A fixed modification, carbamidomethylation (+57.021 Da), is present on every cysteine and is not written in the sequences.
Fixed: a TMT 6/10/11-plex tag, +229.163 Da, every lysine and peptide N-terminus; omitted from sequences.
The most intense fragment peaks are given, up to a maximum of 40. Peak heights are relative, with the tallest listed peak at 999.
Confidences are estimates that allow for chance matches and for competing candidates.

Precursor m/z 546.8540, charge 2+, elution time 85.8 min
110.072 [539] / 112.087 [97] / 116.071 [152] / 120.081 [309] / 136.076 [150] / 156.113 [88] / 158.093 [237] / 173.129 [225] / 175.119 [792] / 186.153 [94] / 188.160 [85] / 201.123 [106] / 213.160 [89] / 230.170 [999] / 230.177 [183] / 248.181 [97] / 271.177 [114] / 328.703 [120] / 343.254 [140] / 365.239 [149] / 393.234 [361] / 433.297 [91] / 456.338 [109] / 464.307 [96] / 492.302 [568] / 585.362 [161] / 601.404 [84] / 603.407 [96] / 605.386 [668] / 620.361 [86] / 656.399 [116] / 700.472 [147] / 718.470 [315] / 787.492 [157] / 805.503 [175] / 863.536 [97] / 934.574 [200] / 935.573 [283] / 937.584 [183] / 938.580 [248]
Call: YVLLSIR
Assignment confidence: confident
Other candidates: none found
Modified residues: only the fixed ones
Elemental formula: C49[13C]4H90N11[15N]O12
Error: +2.6 ppm
Bond coverage: 6 of 6
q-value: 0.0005
Organism: Homo sapiens
Precursor neutral mass: 1091.693 Da
Order not fixed by the main ion series: none
Matched peaks:
ion	m/z
y1	175.12
y5	601.40
y6	700.47
b1	393.23
b2	492.30
b3	605.39
b4	718.47
b5	805.50
y1-NH3	158.09
y2-NH3	271.18
b5-H2O	787.49
a1	365.24
a2	464.31
int(LS-CO)	173.13
int(LS)	201.12
int(VL)	213.16
Imm-R-NH3	112.09
Imm-Y	136.08
intact tag	230.17

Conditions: The sample was sourced from Homo sapiens. Protein digestion was performed with trypsin. Instrument = Q Exactive HF; fragmentation = HCD.